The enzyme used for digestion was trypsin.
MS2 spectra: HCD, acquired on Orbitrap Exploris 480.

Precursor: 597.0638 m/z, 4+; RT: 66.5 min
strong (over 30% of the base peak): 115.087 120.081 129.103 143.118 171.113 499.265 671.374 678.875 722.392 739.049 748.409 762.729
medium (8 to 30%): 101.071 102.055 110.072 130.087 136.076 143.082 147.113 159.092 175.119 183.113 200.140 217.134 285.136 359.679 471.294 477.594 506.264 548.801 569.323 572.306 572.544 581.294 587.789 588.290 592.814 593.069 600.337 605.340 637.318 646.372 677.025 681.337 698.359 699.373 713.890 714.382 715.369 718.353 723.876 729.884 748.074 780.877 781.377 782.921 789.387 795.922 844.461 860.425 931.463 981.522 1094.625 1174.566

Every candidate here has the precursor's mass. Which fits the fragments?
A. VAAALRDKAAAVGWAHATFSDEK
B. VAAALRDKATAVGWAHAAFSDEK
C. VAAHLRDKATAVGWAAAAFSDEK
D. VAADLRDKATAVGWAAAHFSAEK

VAADLRDKATAVGWAAAHFSAEK (D). Matches (b and y ions) = 6 for A, 6 for B, 5 for C and 15 for D.

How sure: 99%
Matched peaks:
147.113 y1
581.294 y5
718.353 y6
359.679 y6++
789.387 y7
860.425 y8
931.463 y9
1174.566 y11
587.789 y11++
637.318 y12++
677.025 y19+++
715.369 y20+++
739.049 y21+++
762.729 y22+++
171.113 b2
129.103 y1-H2O
130.087 y1-NH3
143.118 a2
592.814 prec-NH3++++
102.055 Imm-E
110.072 Imm-H
120.081 Imm-F
159.092 Imm-W
588.290 y11++ iso1
593.069 prec-NH3++++ iso1